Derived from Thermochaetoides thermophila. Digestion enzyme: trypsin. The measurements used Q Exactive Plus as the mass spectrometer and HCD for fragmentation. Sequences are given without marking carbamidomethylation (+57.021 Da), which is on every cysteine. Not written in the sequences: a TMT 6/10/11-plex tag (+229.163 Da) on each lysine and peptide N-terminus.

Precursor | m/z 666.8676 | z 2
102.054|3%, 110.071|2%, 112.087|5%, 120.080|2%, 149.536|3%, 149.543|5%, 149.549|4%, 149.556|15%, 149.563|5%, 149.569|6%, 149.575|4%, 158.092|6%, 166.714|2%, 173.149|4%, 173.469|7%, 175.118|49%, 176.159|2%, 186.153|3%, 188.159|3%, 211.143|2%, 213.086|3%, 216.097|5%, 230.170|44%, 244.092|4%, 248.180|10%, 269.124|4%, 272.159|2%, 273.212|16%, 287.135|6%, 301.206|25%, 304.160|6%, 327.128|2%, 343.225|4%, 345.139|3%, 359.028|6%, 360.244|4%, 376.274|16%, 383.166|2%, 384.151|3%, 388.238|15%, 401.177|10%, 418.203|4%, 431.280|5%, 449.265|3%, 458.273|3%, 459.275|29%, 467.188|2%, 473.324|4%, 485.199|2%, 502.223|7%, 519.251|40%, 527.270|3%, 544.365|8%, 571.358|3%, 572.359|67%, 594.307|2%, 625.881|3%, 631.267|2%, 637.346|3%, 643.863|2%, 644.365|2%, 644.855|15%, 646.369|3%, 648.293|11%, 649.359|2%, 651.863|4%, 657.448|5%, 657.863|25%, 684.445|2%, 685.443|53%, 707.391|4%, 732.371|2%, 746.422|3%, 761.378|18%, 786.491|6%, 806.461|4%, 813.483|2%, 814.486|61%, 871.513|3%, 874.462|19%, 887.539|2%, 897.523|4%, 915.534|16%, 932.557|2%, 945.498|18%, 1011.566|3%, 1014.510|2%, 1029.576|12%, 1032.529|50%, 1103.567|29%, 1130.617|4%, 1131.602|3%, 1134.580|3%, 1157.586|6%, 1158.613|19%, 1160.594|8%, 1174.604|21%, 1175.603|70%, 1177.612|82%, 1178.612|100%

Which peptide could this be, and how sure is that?
ASALIETNER
Assignment confidence: 99%
Other possibilities: -

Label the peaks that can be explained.
b4 572.359, b6 814.486, b5 685.443, y9 1032.529, y1 175.118, intact tag 230.170, y4 519.251, b3 459.275, parent-H2O^2 657.863, b1 301.206, b9 1158.613, y7 874.462, y6 761.378, y8 945.498, b7 915.534, a1 273.212, b2 388.238, b8 1029.576, y5 648.293, y3-NH3 401.177, a4 544.365, y4-NH3 502.223, y2 304.160, a6 786.491, y1-NH3 158.092, y2-NH3 287.135, a3 431.280, TN internal 216.097, a5 657.448, immonium R-NH3 112.087, a2 360.244, y3 418.203, a9 1130.617, NE internal 244.092, b7-H2O 897.523, b8-H2O 1011.566, immonium E 102.054, ETN internal 345.139, y5-NH3 631.267, a7 887.539, y9-H2O 1014.510, SAL internal 272.159, ETN-H2O internal 327.128

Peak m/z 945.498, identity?
That peak, m/z 945.498, is y8: the last 8 residues (ALIETNER), charge 1+.